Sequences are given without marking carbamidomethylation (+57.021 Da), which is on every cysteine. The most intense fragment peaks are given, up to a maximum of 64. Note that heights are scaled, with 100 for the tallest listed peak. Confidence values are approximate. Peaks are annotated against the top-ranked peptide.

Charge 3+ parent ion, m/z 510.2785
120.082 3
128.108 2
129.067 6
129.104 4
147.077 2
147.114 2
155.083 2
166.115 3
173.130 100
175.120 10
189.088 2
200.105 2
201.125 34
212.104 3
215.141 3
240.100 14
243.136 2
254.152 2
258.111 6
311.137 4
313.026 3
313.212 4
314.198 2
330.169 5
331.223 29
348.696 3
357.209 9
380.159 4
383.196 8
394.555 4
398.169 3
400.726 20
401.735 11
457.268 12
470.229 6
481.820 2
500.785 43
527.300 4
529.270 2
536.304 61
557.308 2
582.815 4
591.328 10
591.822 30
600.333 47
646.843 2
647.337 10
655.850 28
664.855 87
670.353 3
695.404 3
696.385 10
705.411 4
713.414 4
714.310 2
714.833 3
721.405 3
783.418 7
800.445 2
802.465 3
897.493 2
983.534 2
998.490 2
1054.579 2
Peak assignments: y1 +R (175.120) | y2 +R (331.223) | y2++ (166.115) | y6 (713.414) | y6++ (357.209) | y7 +S (800.445) | y7++ (400.726) | y8++ +L (457.268) | y9++ +S (500.785) | y10++ +A (536.304) | y11++ +Q (600.333) | y12++ +E (664.855) | y13++ +L (721.405) | b2 +SL (201.125) | b3 +E (330.169) | b5 +QA (529.270) | y2-H2O (313.212) | y2-NH3 (314.198) | y4-H2O++ (243.136) | y6-H2O (695.404) | y6-NH3 (696.385) | y6-NH3++ (348.696) | y7-NH3 (783.418) | y9-NH3 (983.534) | y10-NH3 (1054.579) | y10-H2O++ (527.300) | y11-H2O++ (591.328) | y11-NH3++ (591.822) | y12-H2O++ (655.850) | a2 (173.130) | QA internal (200.105) | EQ-H2O internal (240.100) | EQ internal (258.111) | PLGD internal (383.196)
Sequences that fit:
1. SLEQASLSPLGDRR - 99%
Theoretical neutral mass: 1527.8005 Da
Precursor mass error: +8.6 ppm
Observed mass: 1527.814 Da
Residues the ladder does not order: P9-D12

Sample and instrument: This one is from Homo sapiens. The digestion used trypsin. Acquired with HCD fragmentation.